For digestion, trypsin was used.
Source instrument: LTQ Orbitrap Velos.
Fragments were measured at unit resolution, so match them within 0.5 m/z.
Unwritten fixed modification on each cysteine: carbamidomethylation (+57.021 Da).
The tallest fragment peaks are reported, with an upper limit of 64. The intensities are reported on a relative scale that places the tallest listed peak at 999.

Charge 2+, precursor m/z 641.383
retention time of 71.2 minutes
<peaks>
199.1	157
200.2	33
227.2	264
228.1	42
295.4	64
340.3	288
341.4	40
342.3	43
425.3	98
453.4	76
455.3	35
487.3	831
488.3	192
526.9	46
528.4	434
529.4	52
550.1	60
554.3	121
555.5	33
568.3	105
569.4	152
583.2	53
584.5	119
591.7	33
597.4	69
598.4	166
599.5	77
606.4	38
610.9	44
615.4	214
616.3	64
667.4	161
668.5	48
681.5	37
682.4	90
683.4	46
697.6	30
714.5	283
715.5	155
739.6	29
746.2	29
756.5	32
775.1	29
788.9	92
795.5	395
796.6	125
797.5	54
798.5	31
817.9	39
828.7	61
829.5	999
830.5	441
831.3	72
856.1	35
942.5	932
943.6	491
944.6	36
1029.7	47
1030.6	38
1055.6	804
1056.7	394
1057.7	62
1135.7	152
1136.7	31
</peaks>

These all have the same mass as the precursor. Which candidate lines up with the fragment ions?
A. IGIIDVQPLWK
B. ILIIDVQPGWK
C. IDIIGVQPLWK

Answer: B
The counts of b and y ions that match are 4 for A, 15 for B and 7 for C.

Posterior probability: 0.99
What each peak is: 487.3 -> y4, 615.4 -> y5, 714.5 -> y6, 829.5 -> y7, 942.5 -> y8, 1055.6 -> y9, 528.4 -> y9^2, 227.2 -> b2, 340.3 -> b3, 453.4 -> b4, 568.3 -> b5, 667.4 -> b6, 795.5 -> b7, 1135.7 -> b10, 598.4 -> y5-17, 199.1 -> a2, 425.3 -> a4, 488.3 -> y4 iso1, 599.5 -> y5-17 iso1, 616.3 -> y5 iso1, 668.5 -> b6 iso1, 715.5 -> y6 iso1, 796.6 -> b7 iso1, 830.5 -> y7 iso1, 943.6 -> y8 iso1, 1056.7 -> y9 iso1, 1136.7 -> b10 iso1